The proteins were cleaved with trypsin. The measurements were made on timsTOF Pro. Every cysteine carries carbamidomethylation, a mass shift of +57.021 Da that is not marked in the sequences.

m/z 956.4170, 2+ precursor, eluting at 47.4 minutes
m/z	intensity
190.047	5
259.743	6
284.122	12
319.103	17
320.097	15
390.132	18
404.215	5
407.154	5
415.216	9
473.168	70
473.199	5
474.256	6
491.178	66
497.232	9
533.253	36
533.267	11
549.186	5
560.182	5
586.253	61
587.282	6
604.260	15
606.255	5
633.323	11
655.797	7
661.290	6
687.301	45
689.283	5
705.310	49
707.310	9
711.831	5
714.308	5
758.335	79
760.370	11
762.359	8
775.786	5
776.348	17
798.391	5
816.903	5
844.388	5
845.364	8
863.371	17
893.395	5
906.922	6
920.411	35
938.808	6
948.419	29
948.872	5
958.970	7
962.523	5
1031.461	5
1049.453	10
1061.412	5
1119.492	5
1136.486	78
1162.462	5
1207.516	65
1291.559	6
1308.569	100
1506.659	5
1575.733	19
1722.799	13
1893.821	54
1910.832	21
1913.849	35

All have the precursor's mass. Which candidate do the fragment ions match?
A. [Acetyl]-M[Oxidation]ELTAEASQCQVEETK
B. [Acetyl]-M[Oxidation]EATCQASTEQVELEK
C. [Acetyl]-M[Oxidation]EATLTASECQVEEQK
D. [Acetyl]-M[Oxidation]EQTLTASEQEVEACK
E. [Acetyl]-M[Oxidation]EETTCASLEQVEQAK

Option C.

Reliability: secure, 99%
Peak annotations:
ion	m/z
y11	1308.569
b7-H2O	758.335
y9	1136.486
b4-H2O	473.168
b4	491.178
y10	1207.516
b5-H2O	586.253
b6	705.310
b6-H2O	687.301
y4	533.253
y7	920.411
y14-H2O	1575.733
b3	390.132
b8	863.371
b7	776.348
b5	604.260
y15	1722.799
y8	1049.453
internal EATL	415.216
b8-H2O	845.364
y11-NH3	1291.559
y3	404.215